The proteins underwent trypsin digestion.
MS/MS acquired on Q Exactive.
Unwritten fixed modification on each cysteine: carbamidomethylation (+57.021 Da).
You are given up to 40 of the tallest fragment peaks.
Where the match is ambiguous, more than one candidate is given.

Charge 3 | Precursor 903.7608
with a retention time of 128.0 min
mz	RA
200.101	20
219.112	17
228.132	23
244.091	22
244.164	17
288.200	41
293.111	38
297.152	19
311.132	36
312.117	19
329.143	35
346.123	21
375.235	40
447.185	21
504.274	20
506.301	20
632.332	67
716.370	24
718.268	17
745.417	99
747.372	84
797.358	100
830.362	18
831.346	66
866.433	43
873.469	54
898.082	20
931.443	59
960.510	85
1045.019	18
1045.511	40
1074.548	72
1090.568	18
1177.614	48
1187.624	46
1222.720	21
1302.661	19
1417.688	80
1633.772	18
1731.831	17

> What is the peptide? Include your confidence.
QAEYENLMGQKDDLNSQLQESLR (99%)

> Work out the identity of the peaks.
200.101  b2
228.132  internal NL
244.091  internal EN
288.200  y2
293.111  internal EY
311.132  b3-H2O
312.117  b3-NH3
329.143  b3
375.235  y3
504.274  y4
632.332  y5
718.268  b6-NH3
745.417  y6
830.362  b7-H2O
831.346  b7-NH3
873.469  y7
898.082  prec-NH3 3+
931.443  y16 2+
960.510  y8
1045.019  y18 2+
1074.548  y9
1187.624  y10
1302.661  y11
1417.688  y12

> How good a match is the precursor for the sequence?
From the calculated m/z, 903.7643, an error of -3.9 ppm follows.